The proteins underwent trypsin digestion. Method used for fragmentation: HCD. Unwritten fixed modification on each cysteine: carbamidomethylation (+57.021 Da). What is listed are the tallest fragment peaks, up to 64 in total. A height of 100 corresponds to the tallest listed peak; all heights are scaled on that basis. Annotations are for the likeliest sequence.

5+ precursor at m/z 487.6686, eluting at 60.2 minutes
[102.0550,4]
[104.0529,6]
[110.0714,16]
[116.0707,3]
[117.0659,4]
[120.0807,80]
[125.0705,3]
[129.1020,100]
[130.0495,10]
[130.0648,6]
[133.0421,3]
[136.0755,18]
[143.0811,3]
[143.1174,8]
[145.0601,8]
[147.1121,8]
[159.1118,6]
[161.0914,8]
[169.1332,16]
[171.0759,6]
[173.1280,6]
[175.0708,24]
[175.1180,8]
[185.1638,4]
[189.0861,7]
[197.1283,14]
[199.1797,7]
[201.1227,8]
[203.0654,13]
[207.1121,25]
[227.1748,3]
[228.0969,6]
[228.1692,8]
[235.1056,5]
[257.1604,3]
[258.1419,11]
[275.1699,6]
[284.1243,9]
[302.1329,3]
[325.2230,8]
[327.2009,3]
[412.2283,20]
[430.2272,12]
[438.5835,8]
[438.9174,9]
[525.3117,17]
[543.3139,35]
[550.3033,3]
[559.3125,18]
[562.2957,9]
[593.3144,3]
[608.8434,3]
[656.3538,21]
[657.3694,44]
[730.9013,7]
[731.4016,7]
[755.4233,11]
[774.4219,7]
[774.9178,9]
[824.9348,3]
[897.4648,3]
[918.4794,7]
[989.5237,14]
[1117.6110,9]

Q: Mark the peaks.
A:
147.1121 y1 +K
275.1699 y2 +Q
412.2283 y3 +H
525.3117 y4 +L
656.3538 y5 +M
755.4233 y6 +V
918.4794 y7 +Y
989.5237 y8 +A
1117.6110 y9 +K
559.3125 y9++
608.8434 y10++ +V
657.3694 y11++ +P
438.5835 y11+++
730.9013 y12++ +F
774.4219 y13++ +S
824.9348 y14++ +T
550.3033 y14+++
203.0654 b2 +DS
302.1329 b3 +V
430.2272 b4 +K
543.3139 b5 +I
129.1020 y1-H2O
257.1604 y2-H2O
258.1419 y2-NH3
284.1243 b3-H2O
175.0708 a2
117.0659 internal-GS-CO
145.0601 internal-GS
161.0914 internal-ST-CO
169.1332 internal-PV-CO
171.0759 internal-ST-H2O
189.0861 internal-ST
197.1283 internal-PV
207.1121 internal-SF-CO
228.1692 internal-VK
235.1056 internal-SF
325.2230 internal-PVK
104.0529 immonium M
110.0714 immonium H
120.0807 immonium F
136.0755 immonium Y
438.9174 y11+++ M+1
731.4016 y12++ M+1
774.9178 y13++ M+1

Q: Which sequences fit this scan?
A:
- DSVKIVGSTSFPVKAYVMLHQK (prob. 0.99)

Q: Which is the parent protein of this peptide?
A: Zona pellucida-binding protein 1 (ZPBP, Q9BS86), residues 58 to 79.

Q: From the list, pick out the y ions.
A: y1, y2, y3, y4, y5, y6, y7, y8, y9, y10, y11, y12, y13 and y14.